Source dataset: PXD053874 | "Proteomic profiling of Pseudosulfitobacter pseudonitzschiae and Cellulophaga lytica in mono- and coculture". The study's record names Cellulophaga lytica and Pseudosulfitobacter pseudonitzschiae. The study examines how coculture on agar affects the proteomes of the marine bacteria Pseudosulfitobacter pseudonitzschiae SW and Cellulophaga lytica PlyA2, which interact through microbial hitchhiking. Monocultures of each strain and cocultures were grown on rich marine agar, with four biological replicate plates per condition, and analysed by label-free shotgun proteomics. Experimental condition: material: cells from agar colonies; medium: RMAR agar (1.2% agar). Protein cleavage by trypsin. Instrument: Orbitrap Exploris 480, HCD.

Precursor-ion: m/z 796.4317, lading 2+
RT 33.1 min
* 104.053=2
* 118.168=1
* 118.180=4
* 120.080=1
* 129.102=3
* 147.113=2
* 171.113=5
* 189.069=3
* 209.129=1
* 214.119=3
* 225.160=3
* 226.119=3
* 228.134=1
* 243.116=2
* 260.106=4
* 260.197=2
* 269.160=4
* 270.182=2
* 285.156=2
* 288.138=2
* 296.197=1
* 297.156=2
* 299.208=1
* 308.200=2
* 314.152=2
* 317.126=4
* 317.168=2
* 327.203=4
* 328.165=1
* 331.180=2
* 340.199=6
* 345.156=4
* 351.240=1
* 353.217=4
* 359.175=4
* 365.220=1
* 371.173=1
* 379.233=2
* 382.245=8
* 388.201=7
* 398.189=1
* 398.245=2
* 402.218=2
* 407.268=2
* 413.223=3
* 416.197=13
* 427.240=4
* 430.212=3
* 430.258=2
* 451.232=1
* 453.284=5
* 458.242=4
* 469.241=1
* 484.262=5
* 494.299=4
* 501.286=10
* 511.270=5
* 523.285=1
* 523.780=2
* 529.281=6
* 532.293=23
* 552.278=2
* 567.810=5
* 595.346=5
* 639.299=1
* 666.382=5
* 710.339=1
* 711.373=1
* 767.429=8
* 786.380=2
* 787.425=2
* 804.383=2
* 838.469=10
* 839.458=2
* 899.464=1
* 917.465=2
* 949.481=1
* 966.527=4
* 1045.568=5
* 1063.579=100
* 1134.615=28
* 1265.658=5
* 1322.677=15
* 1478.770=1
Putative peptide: IGVGMAPQATATSFLK
Estimated probability: 99%
Runners-up: none found
Modifications: none; Elemental formula: C71H118N18O21S; Monoisotopic mass: 1590.8440 Da; Precursor error: +3.1 ppm; Bond coverage: 15 of 15; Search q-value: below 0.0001; Protein: Carbamoyl-phosphate synthase, large subunit (Celly_0164, F0RGH4); Protein positions: 140-155; Organism: Cellulophaga lytica
Fragment annotation: 147.113 y1; 260.197 y2; 407.268 y3; 494.299 y4; 595.346 y5; 666.382 y6; 767.429 y7; 838.469 y8; 966.527 y9; 1063.579 y10; 532.293 y10^2; 1134.615 y11; 567.810 y11^2; 1265.658 y12; 1322.677 y13; 711.373 y14^2; 1478.770 y15; 171.113 b2; 270.182 b3; 327.203 b4; 458.242 b5; 529.281 b6; 129.102 y1-18; 1045.568 y10-18; 523.285 y10-18^2; 523.780 y10-17^2; 511.270 b6-18; 299.208 a4; 501.286 a6; 787.425 precursor-18^2; 189.069 internal-GM; 214.119 internal-GVG; 226.119 internal-PQ; 260.106 internal-GMA; 288.138 internal-VGM; 297.156 internal-APQ; 359.175 internal-VGMA; 469.241 internal-PQATA; 104.053 immonium M; 120.080 immonium F